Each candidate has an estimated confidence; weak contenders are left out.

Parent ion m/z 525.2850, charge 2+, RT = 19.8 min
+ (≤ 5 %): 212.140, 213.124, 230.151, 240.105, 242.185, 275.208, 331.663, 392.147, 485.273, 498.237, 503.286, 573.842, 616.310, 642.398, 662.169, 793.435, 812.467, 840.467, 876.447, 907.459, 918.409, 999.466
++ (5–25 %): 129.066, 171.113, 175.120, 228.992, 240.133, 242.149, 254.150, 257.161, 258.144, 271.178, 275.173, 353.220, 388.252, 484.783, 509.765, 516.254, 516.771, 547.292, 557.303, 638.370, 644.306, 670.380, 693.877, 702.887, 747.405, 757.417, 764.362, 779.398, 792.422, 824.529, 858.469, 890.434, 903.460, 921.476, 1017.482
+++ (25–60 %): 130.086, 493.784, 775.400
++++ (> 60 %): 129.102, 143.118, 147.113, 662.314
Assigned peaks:
- 129.10: y1-H2O
- 130.09: y1-NH3
- 147.11: y1
- 242.15: LQ internal
- 254.15: b2-NH3
- 257.16: y2-H2O
- 258.14: y2-NH3
- 271.18: b2
- 275.17: y2
- 331.66: b5++
- 388.25: y3
- 392.15: FED internal
- 485.27: y4-H2O
- 503.29: y4
- 516.77: precursor-NH3++
- 547.29: b4
- 644.31: b5-H2O
- 662.31: b5
- 747.41: a6
- 775.40: b6
- 779.40: y6
- 890.43: y7-NH3
- 903.46: b7
- 907.46: y7
Sequence: K[Methyl]QFEDLQK
Certainty: fairly confident
Elemental formula: C47H76N12O15; Calculated mass: 1048.5553 Da; Precursor mass error: +0.1 ppm; Explained intensity: 59%; Cleavages seen: 6 of 7; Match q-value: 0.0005; Order taken from the database: F3-E4

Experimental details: Experimental condition: organism: Metallosphaera javensis; material: whole cells; treatment: none (host monoculture). For digestion, trypsin was used. MS2 spectra: HCD, acquired on Orbitrap Exploris 480.